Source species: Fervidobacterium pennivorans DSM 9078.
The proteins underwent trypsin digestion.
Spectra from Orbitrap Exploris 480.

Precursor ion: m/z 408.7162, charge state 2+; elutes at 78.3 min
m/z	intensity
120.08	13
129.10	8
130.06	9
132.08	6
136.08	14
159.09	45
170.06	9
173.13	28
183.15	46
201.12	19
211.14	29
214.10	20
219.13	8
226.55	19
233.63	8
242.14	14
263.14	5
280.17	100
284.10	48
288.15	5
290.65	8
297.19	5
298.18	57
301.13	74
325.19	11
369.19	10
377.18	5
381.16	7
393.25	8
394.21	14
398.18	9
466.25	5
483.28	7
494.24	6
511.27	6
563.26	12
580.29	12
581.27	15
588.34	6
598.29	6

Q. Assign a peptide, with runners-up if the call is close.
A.
#1 WNPISIS 95%

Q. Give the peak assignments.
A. {"219.13": "y2+", "301.13": "b2+", "398.18": "b3+", "511.27": "b4+", "598.29": "b5+", "201.12": "y2-H2O+", "288.15": "y3-H2O+", "284.10": "b2-NH3+", "381.16": "b3-NH3+", "494.24": "b4-NH3+", "580.29": "b5-H2O+", "581.27": "b5-NH3+", "280.17": "int(PIS-H2O)", "298.18": "int(PIS)", "325.19": "int(NPI)", "159.09": "imm(W)"}

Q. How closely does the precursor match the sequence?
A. The error is +0.1 ppm, given a calculated m/z of 408.7162.

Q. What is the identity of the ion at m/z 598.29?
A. m/z 598.29 = b5+; the first 5 residues (WNPIS), charge 1+.

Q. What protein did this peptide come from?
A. methylmalonyl-CoA mutase (Ferpe_2025, H9UEX9), residues 229 to 235.

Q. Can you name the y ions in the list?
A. y2.